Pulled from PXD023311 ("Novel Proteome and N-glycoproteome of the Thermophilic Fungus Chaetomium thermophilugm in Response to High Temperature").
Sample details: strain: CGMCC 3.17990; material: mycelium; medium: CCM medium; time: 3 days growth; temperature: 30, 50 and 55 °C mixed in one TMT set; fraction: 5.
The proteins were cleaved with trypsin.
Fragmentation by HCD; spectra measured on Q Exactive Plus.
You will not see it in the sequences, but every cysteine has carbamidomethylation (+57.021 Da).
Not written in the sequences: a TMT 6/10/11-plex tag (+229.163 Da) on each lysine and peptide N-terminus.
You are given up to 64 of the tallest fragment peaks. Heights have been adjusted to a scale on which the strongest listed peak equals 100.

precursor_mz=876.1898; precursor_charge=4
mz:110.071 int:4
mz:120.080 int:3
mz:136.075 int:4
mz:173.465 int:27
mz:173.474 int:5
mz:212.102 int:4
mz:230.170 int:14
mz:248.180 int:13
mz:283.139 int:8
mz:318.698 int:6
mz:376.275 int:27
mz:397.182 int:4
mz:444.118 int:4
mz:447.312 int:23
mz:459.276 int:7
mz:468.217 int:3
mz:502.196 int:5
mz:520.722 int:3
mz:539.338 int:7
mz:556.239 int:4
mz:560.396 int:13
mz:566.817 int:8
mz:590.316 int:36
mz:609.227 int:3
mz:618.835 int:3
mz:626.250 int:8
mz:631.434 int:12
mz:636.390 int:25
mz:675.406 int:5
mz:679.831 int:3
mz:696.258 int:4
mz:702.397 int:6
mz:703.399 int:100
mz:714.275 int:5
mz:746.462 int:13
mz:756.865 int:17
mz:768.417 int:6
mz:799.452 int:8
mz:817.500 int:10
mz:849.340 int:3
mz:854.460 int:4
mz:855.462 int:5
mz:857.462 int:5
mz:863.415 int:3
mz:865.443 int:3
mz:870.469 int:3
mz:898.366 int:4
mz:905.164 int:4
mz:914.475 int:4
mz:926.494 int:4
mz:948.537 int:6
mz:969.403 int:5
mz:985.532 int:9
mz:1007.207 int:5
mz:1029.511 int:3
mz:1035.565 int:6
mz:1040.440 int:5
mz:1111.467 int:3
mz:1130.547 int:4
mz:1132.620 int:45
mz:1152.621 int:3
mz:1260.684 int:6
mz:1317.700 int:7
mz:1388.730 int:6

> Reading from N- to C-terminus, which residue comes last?
The residue is lysine (K).

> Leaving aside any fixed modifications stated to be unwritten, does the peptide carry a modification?
The answer is no.

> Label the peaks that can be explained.
y1 +K at 376.275 | y2 +A at 447.312 | y3 +L at 560.396 | y4 +A at 631.434 | y5 +D at 746.462 | y6 +A at 817.500 | y7 +M at 948.537 | y8 +S at 1035.565 | y9 +P at 1132.620 | y9++ at 566.817 | y11 +GA at 1260.684 | y12 +G at 1317.700 | y13 +A at 1388.730 | b3 +SAA at 459.276 | b4 +M at 590.316 | b5 +I at 703.399 | b8 +PGQ at 985.532 | a5 at 675.406 | int(PGQ) at 283.139 | int(PGQN) at 397.182 | int(PSMAD) at 502.196 | int(PGQNND) at 626.250 | tag ion at 230.170

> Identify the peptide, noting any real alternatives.
SAAMIPGQNNDSGAGAAAASAAAGGAPSMADALAK
Confidence in the match: 0.99

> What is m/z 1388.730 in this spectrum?
The ion y13 gives the peak at m/z 1388.730; it corresponds to the last 13 residues (AGGAPSMADALAK), charge 1+.

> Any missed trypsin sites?
Count: 0.

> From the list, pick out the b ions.
b3, b4, b5 and b8.

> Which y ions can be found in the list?
y1, y2, y3, y4, y5, y6, y7, y8, y9, y11, y12 and y13.